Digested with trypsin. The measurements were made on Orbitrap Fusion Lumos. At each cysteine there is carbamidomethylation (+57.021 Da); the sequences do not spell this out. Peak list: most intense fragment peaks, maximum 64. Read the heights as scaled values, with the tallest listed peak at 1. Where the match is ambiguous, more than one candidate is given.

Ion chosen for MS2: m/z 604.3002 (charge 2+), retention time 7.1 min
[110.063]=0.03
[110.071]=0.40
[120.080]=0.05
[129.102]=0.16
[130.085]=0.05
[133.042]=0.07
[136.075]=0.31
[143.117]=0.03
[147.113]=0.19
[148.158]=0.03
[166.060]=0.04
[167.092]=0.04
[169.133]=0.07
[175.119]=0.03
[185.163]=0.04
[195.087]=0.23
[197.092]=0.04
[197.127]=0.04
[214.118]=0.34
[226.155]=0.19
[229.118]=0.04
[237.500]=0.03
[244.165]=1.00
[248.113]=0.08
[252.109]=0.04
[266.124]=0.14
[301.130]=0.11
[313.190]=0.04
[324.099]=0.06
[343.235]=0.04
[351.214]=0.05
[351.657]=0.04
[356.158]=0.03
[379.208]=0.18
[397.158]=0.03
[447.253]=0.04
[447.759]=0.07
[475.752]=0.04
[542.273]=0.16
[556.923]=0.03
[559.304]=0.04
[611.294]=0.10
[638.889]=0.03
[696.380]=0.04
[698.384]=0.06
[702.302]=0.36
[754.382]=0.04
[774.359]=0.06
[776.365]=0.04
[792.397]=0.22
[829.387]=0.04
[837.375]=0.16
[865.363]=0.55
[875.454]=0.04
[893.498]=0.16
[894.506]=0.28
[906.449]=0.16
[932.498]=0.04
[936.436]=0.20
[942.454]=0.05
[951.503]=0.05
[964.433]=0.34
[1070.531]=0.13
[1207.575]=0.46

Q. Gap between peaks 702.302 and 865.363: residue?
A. Observed difference: 163.061. Matching residue: tyrosine (Y). Residue mass: 163.063.

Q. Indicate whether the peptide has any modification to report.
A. No modifications to list.

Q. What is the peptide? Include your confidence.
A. HGAIYCYVPK, probability 99%

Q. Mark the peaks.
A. y2 = 244.165; b7 = 865.363; H immonium = 110.071; b6 = 702.302; b8 = 964.433; Y immonium = 136.075; b2 = 195.087; a8 = 936.436; y2-18 = 226.155; y1 = 147.113; b4 = 379.208; y1-18 = 129.102; a7 = 837.375; b5 = 542.273; b3 = 266.124; y9 = 1070.531; b3-18 = 248.113; internal VP-28 = 169.133; C(cam) immonium = 133.042; internal YC = 324.099; y1-17 = 130.085; a4 = 351.214; a2 = 167.092; y6 = 829.387; b6^2 = 351.657; y3 = 343.235; internal VP = 197.127

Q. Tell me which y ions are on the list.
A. y1, y2, y3, y6 and y9.

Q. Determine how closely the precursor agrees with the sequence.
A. Error in ppm: +0.2 (calculated m/z 604.3001).